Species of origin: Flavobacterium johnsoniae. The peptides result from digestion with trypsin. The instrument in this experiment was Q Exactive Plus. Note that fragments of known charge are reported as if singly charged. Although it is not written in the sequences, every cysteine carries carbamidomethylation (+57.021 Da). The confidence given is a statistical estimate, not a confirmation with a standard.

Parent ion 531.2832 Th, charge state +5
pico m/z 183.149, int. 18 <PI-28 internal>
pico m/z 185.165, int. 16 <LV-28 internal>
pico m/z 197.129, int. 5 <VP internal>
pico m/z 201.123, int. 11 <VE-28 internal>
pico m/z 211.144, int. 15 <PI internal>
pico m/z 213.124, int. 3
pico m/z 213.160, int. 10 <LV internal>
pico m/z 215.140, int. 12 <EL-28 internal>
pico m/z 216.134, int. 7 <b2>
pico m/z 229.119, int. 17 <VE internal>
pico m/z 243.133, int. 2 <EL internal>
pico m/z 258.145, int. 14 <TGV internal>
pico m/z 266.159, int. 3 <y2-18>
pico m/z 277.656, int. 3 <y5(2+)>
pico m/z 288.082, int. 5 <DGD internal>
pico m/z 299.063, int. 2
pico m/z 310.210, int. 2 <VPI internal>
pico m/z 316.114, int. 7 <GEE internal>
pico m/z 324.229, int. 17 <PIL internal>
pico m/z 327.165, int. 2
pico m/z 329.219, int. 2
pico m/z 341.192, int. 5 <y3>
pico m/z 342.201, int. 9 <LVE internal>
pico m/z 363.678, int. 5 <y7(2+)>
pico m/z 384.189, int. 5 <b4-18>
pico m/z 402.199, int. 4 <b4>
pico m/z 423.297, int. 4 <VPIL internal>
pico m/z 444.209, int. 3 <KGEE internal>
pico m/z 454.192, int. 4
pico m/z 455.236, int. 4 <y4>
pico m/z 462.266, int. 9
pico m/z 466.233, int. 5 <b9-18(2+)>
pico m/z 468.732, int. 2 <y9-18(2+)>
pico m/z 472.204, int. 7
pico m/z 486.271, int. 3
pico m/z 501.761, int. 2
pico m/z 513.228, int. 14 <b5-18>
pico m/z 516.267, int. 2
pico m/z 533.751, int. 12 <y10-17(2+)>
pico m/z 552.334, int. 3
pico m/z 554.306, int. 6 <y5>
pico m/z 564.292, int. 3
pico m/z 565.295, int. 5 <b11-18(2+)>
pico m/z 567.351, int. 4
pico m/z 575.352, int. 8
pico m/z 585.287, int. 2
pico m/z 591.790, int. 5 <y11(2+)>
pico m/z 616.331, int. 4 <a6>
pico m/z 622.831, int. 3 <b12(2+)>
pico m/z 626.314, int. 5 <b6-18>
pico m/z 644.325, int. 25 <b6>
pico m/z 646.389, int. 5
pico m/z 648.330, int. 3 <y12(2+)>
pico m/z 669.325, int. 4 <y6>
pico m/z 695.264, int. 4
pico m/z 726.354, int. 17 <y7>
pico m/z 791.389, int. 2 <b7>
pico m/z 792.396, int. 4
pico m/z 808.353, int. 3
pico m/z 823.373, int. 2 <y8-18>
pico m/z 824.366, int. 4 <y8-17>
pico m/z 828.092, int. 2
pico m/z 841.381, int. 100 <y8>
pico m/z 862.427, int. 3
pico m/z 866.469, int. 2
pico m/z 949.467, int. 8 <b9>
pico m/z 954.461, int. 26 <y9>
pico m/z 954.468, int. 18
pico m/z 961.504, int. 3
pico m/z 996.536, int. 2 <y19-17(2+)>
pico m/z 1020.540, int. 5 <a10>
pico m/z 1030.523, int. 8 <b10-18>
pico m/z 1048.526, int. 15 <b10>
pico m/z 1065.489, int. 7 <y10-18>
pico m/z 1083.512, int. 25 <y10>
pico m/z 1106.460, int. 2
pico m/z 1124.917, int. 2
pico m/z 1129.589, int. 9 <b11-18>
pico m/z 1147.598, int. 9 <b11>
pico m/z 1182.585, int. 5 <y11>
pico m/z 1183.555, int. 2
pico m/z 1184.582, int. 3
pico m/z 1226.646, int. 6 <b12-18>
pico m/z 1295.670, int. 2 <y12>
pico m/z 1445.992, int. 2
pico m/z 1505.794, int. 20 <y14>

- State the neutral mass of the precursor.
  By the relation M = (m/z − 1.00728) × 5, M is 2651.380 Da.

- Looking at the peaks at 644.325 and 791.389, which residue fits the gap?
  The separation is 147.064, consistent with phenylalanine (F) at residue mass 147.068.

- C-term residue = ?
  The residue is lysine (K).

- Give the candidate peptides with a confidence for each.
  * SKGEELFTGVVPILVELDGDVNGHK: 99%

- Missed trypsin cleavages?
  No cut occurred after K2, so the count is 1.

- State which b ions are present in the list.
  b2, b4, b6, b7, b9, b10, b11 and b12.

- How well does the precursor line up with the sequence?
  Compared with the calculated m/z (531.2834), the error amounts to -0.4 ppm.

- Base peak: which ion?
  Ion y8 is the peak at m/z 841.381: the last 8 residues (DGDVNGHK), charge 1+.